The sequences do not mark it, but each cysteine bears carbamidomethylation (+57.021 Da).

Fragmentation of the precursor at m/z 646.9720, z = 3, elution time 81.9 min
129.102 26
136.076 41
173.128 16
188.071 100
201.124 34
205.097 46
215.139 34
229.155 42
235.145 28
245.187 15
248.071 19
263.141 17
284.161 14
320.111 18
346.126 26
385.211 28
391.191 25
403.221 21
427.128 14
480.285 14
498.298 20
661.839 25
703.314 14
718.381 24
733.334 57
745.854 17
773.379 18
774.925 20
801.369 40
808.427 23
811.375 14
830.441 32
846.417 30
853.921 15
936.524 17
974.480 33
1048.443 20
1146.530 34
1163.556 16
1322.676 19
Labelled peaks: 205.10 (y1); 733.33 (b6); 745.85 (b13++); 811.38 (b14++); 846.42 (b7); 974.48 (b8); 1146.53 (b10)
Peptide: RNEFGEIQGDKSEMIW 90%
Modified residues: none | Formula: C84H127N23O28S | Theoretical neutral mass: 1937.8942 Da | Matched intensity: 22% | Backbone bonds with an ion: 7 of 15 | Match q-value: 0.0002 | Protein match: Protein-glutamine gamma-glutamyltransferase 2 (TGM2, P21980) | Species: Homo sapiens | Precursor neutral mass: 1937.894 Da | Stretches of unproven order: R1-E6, G9-D10, K11-E13

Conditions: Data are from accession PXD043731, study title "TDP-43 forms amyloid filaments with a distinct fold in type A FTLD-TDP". Sample origin: Homo sapiens. Protein cleavage by chymotrypsin. Note that the data were acquired on Orbitrap Eclipse with HCD fragmentation.